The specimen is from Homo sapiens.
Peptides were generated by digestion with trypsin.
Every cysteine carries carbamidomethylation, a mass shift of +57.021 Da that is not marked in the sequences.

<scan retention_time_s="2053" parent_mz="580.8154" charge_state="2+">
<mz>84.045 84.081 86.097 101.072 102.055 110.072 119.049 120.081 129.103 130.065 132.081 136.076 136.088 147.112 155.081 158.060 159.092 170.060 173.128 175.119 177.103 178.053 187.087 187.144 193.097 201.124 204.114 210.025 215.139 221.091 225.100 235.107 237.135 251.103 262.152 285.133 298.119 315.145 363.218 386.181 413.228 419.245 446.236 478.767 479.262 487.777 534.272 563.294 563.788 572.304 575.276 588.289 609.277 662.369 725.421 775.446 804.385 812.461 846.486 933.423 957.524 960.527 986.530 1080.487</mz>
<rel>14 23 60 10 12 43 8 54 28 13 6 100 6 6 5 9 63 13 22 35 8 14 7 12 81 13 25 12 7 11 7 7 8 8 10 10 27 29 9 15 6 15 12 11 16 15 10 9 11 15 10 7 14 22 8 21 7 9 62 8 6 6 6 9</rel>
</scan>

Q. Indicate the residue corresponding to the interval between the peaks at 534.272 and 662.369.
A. The gap is 128.097, which matches lysine (K), residue mass 128.095.

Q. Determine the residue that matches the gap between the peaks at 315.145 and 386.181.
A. It works out to 71.036, which fits alanine (A) (residue mass 71.037).

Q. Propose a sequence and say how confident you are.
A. WQAIKDLMR
Assignment confidence: almost certain, 99%

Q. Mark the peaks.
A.
- 159.092: imm(W)
- 846.486: y7
- 86.097: imm(L/I)
- 175.119: y1
- 315.145: b2
- 298.119: b2-NH3
- 84.081: imm(K-NH3)
- 662.369: y5
- 775.446: y6
- 479.262: y8-NH3++
- 386.181: b3
- 487.777: y8++
- 572.304: precursor-NH3++
- 419.245: y3
- 84.045: imm(Q-NH3)
- 478.767: y8-H2O++
- 534.272: y4
- 101.072: imm(Q)
- 986.530: b8
- 957.524: y8-NH3
Likely co-fragmented peptide: GYGFVHFETQEAAER, 3+, precursor 580.94. Ions: b2 221.091, y4 446.236, y5 575.276, y7 804.385, y8 933.423